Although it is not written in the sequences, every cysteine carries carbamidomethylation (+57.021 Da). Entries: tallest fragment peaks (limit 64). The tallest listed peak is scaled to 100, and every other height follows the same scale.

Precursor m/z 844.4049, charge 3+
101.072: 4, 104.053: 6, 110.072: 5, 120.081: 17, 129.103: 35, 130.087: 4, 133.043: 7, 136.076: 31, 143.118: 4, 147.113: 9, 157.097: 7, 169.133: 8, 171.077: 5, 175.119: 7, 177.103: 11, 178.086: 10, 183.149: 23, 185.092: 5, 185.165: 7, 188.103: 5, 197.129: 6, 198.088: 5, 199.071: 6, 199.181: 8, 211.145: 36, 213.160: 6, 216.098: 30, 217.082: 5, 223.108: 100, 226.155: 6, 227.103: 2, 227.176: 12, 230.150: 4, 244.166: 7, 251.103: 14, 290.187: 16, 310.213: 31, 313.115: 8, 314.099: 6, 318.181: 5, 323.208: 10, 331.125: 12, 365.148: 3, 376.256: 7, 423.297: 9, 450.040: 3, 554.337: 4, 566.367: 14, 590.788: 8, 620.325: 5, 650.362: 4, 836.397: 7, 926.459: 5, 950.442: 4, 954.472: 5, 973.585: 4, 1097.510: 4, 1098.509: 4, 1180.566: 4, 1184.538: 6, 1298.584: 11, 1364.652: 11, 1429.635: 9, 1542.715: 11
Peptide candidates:
- SYNTDVPLVLMNSFNTDEDTKK [near certain]
Formula: C109H171N27O40S; Calculated mass: 2530.1897 Da; Mass error: +1.2 ppm; Matched intensity: 52%; Backbone bonds with an ion: 13 of 21; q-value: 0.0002
Annotation:
101.072: 4 = unassigned, 104.053: 6 = Imm-M, 110.072: 5 = unassigned, 120.081: 17 = Imm-F, 129.103: 35 = y1-H2O, 130.087: 4 = y1-NH3, 133.043: 7 = unassigned, 136.076: 31 = Imm-Y, 143.118: 4 = unassigned, 147.113: 9 = y1, 157.097: 7 = unassigned, 169.133: 8 = unassigned, 171.077: 5 = unassigned, 175.119: 7 = unassigned, 177.103: 11 = unassigned, 178.086: 10 = unassigned, 183.149: 23 = unassigned, 185.092: 5 = unassigned, 185.165: 7 = unassigned, 188.103: 5 = unassigned, 197.129: 6 = unassigned, 198.088: 5 = unassigned, 199.071: 6 = unassigned, 199.181: 8 = unassigned, 211.145: 36 = unassigned, 213.160: 6 = unassigned, 216.098: 30 = unassigned, 217.082: 5 = unassigned, 223.108: 100 = a2, 226.155: 6 = unassigned, 227.103: 2 = unassigned, 227.176: 12 = unassigned, 230.150: 4 = unassigned, 244.166: 7 = unassigned, 251.103: 14 = b2, 290.187: 16 = unassigned, 310.213: 31 = internal VPL, 313.115: 8 = internal NTD-H2O, 314.099: 6 = unassigned, 318.181: 5 = unassigned, 323.208: 10 = unassigned, 331.125: 12 = internal NTD, 365.148: 3 = b3, 376.256: 7 = y3, 423.297: 9 = internal PLVL, 450.040: 3 = unassigned, 554.337: 4 = internal PLVLM, 566.367: 14 = unassigned, 590.788: 8 = unassigned, 620.325: 5 = y5, 650.362: 4 = unassigned, 836.397: 7 = y7, 926.459: 5 = y16(2+), 950.442: 4 = y8, 954.472: 5 = unassigned, 973.585: 4 = unassigned, 1097.510: 4 = y9, 1098.509: 4 = y9 iso1, 1180.566: 4 = unassigned, 1184.538: 6 = y10, 1298.584: 11 = y11, 1364.652: 11 = unassigned, 1429.635: 9 = y12, 1542.715: 11 = y13

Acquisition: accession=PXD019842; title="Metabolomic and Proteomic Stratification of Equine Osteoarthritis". The sample was prepared from Equus caballus. Sample conditions: material: synovial fluid; extract: native (no depletion). The digestion used trypsin. The mass spectrometer used for acquisition was Q Exactive.